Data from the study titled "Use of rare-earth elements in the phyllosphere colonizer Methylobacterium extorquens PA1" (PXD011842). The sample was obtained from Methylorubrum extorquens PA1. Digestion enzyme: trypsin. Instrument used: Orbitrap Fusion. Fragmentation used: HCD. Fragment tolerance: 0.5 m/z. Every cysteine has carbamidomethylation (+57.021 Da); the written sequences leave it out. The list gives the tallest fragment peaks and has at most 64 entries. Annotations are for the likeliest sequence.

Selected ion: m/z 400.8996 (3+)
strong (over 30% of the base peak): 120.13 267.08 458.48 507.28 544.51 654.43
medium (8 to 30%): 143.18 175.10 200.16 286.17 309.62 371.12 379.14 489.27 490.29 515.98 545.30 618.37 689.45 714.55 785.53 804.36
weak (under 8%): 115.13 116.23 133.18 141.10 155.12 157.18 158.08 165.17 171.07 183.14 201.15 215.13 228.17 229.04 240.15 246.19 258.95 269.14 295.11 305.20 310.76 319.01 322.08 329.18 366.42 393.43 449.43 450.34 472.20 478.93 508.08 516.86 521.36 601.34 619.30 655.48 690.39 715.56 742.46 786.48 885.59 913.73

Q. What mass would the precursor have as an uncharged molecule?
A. Taking the proton mass 1.00728 off the m/z and then multiplying by 3 gives 1199.677 Da.

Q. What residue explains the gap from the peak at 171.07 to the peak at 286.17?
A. The step is 115.10; aspartate (D) has residue mass 115.03 and matches it.

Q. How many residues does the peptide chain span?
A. It contains 11 residues.

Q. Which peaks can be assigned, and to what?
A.
Imm-F 120.13
y10++ 544.51
y8++ 458.48
y1 175.10
b4++ 200.16
y9++ 515.98
y3 371.12
b3 286.17
a2 143.18
b2 171.07
y6++ 366.42
y1-NH3 158.08

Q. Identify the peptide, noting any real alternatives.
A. IGDLAGFRPVR [98%]

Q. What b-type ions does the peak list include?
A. b2, b3 and b4.

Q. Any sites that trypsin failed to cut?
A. Zero.